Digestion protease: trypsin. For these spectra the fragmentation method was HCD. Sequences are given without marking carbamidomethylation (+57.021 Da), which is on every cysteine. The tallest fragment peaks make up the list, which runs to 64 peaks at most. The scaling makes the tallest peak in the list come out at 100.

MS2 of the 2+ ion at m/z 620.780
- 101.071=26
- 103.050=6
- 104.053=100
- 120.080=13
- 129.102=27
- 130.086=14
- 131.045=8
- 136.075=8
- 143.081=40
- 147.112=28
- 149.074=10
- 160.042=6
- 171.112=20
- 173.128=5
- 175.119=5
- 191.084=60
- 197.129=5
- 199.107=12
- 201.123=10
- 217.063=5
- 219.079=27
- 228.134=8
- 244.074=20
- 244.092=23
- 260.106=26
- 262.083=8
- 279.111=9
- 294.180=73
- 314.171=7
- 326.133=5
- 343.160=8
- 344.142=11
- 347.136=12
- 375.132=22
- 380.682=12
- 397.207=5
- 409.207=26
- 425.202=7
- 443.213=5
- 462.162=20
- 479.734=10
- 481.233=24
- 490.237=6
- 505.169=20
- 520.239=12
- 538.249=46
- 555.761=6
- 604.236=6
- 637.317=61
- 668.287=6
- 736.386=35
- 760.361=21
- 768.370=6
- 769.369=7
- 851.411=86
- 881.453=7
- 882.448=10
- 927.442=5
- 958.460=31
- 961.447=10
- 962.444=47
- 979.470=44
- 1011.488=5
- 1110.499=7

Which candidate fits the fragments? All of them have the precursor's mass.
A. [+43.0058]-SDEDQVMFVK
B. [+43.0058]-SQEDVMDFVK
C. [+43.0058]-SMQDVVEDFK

C fits best. Matching the b and y ions to the spectrum gives 4 for A, 4 for B and 14 for C.

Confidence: 0.98
What each peak is: 147.112 (y1), 294.180 (y2), 409.207 (y3), 538.249 (y4), 637.317 (y5), 736.386 (y6), 851.411 (y7), 979.470 (y8), 490.237 (y8(2+)), 555.761 (y9(2+)), 131.045 (b1), 262.083 (b2), 505.169 (b4), 604.236 (b5), 129.102 (y1-H2O), 130.086 (y1-NH3), 520.239 (y4-H2O), 962.444 (y8-NH3), 481.233 (y8-H2O(2+)), 244.074 (b2-H2O), 103.050 (a1), 244.092 (internal-QD), 260.106 (internal-MQ), 314.171 (internal-DVV), 326.133 (internal-VED-H2O), 343.160 (internal-QDV), 344.142 (internal-VED), 375.132 (internal-MQD), 443.213 (internal-DVVE), 101.071 (immonium Q), 104.053 (immonium M), 120.080 (immonium F)